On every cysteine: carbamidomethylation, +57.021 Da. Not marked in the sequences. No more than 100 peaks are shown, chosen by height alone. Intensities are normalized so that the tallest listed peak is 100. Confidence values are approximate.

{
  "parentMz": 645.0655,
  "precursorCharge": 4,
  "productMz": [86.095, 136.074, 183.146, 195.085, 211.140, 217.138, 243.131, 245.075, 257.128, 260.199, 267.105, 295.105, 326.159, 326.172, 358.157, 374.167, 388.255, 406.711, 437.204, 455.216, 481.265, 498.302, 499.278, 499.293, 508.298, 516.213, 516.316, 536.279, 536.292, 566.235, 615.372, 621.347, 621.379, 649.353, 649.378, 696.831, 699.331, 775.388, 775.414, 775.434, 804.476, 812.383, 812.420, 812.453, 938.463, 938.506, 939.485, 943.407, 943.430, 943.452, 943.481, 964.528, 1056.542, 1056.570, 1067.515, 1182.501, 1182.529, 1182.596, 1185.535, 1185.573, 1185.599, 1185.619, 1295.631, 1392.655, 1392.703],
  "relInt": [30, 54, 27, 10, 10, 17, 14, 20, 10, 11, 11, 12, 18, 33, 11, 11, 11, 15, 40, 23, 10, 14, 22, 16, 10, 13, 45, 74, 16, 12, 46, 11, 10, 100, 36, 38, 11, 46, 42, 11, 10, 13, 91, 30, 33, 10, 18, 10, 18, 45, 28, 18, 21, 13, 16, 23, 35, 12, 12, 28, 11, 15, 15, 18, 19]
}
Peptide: HGLEVIYMIEPIDEYCVQQLK
Probability: 99%
Mods: only the fixed ones | Molecular formula: C116H181N27O35S2 | Error: -12.6 ppm | Matched intensity: 54% | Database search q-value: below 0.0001 | Order not shown by the fragments: H1-G2, L3-E4, L20-K21
Assigned peaks:
y_2 260.199
y_3 388.255
y_4 516.316
y_5 615.372
y_6 775.414
y_7 938.463
y_8 1067.515
y_9 1182.529
y_10 1295.631
y_11 1392.703
y_11²⁺ 696.831
b_2 195.085
b_4 437.204
b_5 536.279
b_6 649.378
b_7 812.420
b_7²⁺ 406.711
b_8 943.481
b_9 1056.542
b_10 1185.599
y_4-H2O 498.302
y_4-NH3 499.293
internal LE 243.131
internal DE 245.075
internal PID 326.172
internal IDE 358.157
immonium L/I 86.095
immonium Y 136.074

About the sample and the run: Sample origin: Homo sapiens. Experimental condition: strain: 201B7 induced pluripotent stem cell line (passage 32); material: cell lysate tryptic digest. The protease used was trypsin. Instrument used: TripleTOF 5600.